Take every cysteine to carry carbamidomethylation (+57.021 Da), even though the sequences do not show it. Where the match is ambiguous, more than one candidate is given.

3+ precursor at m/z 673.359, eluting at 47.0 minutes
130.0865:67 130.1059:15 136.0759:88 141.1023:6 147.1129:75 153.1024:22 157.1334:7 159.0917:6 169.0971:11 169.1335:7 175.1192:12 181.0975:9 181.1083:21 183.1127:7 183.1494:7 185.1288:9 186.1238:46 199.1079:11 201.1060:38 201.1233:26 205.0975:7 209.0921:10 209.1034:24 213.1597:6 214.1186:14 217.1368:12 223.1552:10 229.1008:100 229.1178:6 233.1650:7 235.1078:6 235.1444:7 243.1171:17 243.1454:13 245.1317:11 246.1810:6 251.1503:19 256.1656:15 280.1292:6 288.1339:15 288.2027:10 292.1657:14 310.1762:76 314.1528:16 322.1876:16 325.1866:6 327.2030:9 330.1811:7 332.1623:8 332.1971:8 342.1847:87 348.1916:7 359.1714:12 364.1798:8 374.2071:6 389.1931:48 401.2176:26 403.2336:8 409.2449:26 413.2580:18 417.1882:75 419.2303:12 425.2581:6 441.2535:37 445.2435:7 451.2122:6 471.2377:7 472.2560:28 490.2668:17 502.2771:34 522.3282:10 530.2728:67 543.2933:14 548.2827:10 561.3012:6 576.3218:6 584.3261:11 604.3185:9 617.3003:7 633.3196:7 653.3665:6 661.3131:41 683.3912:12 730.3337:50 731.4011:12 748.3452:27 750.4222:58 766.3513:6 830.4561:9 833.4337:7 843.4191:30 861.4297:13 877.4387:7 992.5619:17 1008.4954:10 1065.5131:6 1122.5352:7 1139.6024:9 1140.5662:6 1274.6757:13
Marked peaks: 136.0759: Imm-Y; 342.1847: int(PMI); 310.1762: y(2)+; 417.1882: b(4)-H2O+; 147.1129: y(1)+; 130.0865: y(1)-NH3+; 530.2728: b(5)-H2O+; 750.4222: y(6)+; 661.3131: b(6)-H2O+; 441.2535: int(PMIV); 748.3452: b(7)-H2O+; 409.2449: y(3)+; 992.5619: y(9)+; 314.1528: int(LMS-H2O); 322.1876: int(AHL); 292.1657: y(2)-H2O+; 861.4297: b(8)-H2O+; 243.1454: int(GGK); 199.1079: a(2)+; 522.3282: y(4)+; 209.0921: b(2)-H2O+; 1008.4954: b(9)-H2O+; 548.2827: b(5)+; 604.3185: int(PMIVY); 332.1623: int(LMS); 330.1811: int(SLF-H2O); 348.1916: int(SLF); 1122.5352: b(11)-H2O+; 653.3665: y(5)+; 766.3513: b(7)+; 280.1292: b(3)-H2O+; 1065.5131: b(10)-H2O+
Shortlist:
1) EPAHLMSLFGGKPMIVYK, 99%
Calculated mass: 2017.0529 Da | Protein: Gelsolin (GSN, Q28372) | Protein's organism: Equus caballus

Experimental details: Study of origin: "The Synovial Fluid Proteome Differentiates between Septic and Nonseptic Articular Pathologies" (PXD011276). The sample originates from Equus caballus. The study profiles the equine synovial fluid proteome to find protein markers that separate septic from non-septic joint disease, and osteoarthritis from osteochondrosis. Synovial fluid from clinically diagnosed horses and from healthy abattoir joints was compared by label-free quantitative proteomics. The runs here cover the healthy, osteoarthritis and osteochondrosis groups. Recorded for this sample: material: synovial fluid; health: osteoarthritis; extract: ProteoMiner low-abundance protein enrichment, on-bead tryptic digest. The digest was prepared with trypsin. Instrument of acquisition: Q Exactive.